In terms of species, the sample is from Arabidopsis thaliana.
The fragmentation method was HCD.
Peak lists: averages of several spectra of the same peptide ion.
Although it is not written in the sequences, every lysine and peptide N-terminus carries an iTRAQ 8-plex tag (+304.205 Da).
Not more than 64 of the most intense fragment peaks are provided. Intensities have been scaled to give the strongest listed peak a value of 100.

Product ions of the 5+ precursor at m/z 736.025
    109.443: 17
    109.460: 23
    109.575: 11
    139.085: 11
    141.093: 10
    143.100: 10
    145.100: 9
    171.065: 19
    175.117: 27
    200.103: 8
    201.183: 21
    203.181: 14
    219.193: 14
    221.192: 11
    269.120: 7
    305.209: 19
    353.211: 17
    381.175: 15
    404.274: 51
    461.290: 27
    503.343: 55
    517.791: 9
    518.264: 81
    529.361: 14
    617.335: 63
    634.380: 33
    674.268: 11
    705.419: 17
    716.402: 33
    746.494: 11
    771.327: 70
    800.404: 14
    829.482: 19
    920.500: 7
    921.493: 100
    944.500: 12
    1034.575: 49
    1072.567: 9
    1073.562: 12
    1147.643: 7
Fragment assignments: b6 = 921.493 | y5 = 518.264 | y6 = 617.335 | b2 = 503.343 | b1 = 404.274 | b7 = 1034.575 | y7 = 716.402 | b3 = 634.380 | y1 = 175.117 | intact tag = 305.209 | y8 = 829.482 | b4 = 705.419 | int(PPGE) = 381.175 | y16++ = 800.404 | y9 = 944.500 | y11 isotope = 1073.562 | int(TVLK) = 746.494 | y11 = 1072.567 | int(AQ) = 200.103
Assignment: VVMATDLLALTVLKPPGEFGADIVVGSAQR
Match probability: 0.99
Also possible: n/a
Mods: only the fixed ones
Chemical formula: C152[13C]14H279N41[15N]2O47S
Monoisotopic mass: 3675.0895 Da
Backbone bonds with an ion: 14 of 29
Protein match: Glycine dehydrogenase (decarboxylating) 1, mitochondrial (GLDP1, Q94B78)
Position in protein: 310-339
Order not fixed by the main ion series: T5-D6, L8-K14, P15-F19, G20-A21, G26-Q29